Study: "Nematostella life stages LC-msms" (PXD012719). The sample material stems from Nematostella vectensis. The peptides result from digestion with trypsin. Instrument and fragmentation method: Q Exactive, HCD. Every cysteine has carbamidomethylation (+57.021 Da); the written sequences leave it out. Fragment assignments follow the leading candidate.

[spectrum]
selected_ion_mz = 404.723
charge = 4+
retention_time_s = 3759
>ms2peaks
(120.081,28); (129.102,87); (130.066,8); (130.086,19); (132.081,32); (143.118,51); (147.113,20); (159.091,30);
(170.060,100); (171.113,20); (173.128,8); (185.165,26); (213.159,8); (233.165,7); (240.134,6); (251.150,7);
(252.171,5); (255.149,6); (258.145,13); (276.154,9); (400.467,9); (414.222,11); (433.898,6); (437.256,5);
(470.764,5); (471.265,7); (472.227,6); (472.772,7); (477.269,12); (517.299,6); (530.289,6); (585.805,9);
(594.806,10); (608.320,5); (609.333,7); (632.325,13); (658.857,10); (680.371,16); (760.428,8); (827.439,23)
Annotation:
ion	m/z
y(1) +K	147.113
y(2) +E	276.154
y(4) +QI	517.299
y(5) +D	632.325
y(6) +K	760.428
y(7)^2 +L	437.256
y(8)^2 +A	472.772
y(9)^2 +D	530.289
y(10)^2 +E	594.806
y(11)^2 +K	658.857
y(12)^3 +L	477.269
y(1)-18	129.102
y(1)-17	130.086
y(2)-18	258.145
y(10)-18^2	585.805
parent-17^4	400.467
immonium W	159.091
Likeliest peptide: WLKEDALKDQIEK (firm, 99%)
Elemental formula: C73H118N18O23 | Theoretical neutral mass: 1614.8617 Da | Share of listed intensity explained: 41% | Backbone bonds with an ion: 11 of 12 | Protein: Histidine kinase/HSP90-like ATPase domain-containing protein (NEMVEDRAFT_v1g181671, A7RT97) | Species: Nematostella vectensis | Neutral mass: 1614.863 Da | Order taken from the database: Q10-I11